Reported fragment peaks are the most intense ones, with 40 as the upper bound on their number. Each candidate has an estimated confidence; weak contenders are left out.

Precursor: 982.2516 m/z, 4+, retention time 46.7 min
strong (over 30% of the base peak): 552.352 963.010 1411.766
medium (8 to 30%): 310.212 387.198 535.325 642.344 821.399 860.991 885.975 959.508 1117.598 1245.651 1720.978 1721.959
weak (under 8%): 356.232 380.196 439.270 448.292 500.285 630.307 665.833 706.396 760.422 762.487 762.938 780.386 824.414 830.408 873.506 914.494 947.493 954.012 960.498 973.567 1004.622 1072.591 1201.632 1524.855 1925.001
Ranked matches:
1. ASAPSYSLSGRPENAAIDTIPGPGAYSIATHLSGPASTLK (60%)
Fragment annotation:
380.196: PGPGA internal
642.344: y20+++
760.422: y8+
780.386: b16++
873.506: y9+
885.975: y18++
914.494: y19++
954.012: y20-H2O++
963.010: y20++
1925.001: y20+
Another precursor seems to contribute: NKPVLPIEIPDDSTALIK/2 at m/z 982.05, with b4+ 439.270, b5+ 552.352, b7+ 762.487, y9+ 959.508, b9+ 1004.622, y10+ 1072.591, y11+ 1201.632, y13+ 1411.766, y14+ 1524.855, y16+ 1720.978

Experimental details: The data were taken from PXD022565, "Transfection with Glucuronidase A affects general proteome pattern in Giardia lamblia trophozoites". The origin of the sample is Giardia duodenalis assemblage B. Sample details: strain: WBC6; material: trophozoites; genotype: wild type (untransfected); medium: modified TYI-S-33. Peptides were generated by digestion with trypsin. Instrument: Q Exactive HF, HCD.